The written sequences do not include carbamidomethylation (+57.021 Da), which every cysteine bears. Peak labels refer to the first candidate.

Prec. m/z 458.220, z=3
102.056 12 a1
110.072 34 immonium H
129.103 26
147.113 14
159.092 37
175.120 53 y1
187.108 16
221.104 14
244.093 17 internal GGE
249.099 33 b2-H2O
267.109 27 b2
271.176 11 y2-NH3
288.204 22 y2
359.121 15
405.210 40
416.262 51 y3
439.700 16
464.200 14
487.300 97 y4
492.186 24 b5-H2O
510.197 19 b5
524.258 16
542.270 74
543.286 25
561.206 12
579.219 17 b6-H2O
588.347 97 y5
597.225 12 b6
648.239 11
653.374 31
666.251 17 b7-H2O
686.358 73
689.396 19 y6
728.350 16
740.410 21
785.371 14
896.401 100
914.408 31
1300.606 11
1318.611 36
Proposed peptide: EHGGESSTTAQIR, probability 0.99
Modified residues: none; Chemical formula: C54H89N19O23; Calculated monoisotopic mass: 1371.6379 Da; Bond coverage: 9 of 12; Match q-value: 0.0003; Neutral mass: 1371.638 Da

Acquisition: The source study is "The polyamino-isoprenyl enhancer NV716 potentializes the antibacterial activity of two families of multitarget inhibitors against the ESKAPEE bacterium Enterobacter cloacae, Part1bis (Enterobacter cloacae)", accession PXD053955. Derived from Enterobacter cloacae. Conditions of this sample: strain: ATCC 23355; material: cell lysate; extract: streptavidin enrichment of click-labelled proteins. Protein cleavage by trypsin. Acquisition instrument: Q Exactive Plus. The peak lists were processed by MaxQuant, which moves fragments of known charge to their 1+ m/z.